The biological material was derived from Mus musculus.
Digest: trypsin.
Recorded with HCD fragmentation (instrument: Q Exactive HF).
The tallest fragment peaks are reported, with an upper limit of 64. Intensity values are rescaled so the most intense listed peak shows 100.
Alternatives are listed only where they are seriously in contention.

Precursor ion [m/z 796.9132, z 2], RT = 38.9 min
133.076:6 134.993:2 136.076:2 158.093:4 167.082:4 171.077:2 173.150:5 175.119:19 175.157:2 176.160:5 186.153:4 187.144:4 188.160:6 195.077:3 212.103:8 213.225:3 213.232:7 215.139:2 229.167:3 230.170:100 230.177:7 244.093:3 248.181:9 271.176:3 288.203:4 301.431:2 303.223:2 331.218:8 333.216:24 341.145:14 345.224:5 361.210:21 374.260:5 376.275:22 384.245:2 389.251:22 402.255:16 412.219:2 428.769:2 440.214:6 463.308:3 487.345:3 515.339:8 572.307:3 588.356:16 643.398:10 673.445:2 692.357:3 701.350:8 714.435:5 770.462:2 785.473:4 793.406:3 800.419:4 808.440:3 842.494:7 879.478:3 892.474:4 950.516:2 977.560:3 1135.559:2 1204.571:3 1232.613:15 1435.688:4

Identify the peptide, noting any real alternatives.
[TMT6plex]-MPNEVTSTDTIR (confidence 99%)

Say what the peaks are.
  175.119 y1
  288.203 y2
  389.251 y3
  692.357 y6
  793.406 y7
  892.474 y8
  1135.559 y10
  1232.613 y11
  361.210 b1
  572.307 b3
  701.350 b4
  800.419 b5
  1204.571 b9
  158.093 y1-NH3
  271.176 y2-NH3
  333.216 a1
  341.145 int. PNE
  440.214 int. PNEV
  230.170 cleaved tag

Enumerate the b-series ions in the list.
b1, b3, b4, b5 and b9.

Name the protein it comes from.
Sickle tail protein (Skt, A2AQ25), residues 200 to 211 (shared; other genes: 1).

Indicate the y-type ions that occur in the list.
y1, y2, y3, y6, y7, y8, y10 and y11.

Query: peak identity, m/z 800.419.
mz=800.419; ion=b5; description=the first 5 residues (MPNEV), charge 1+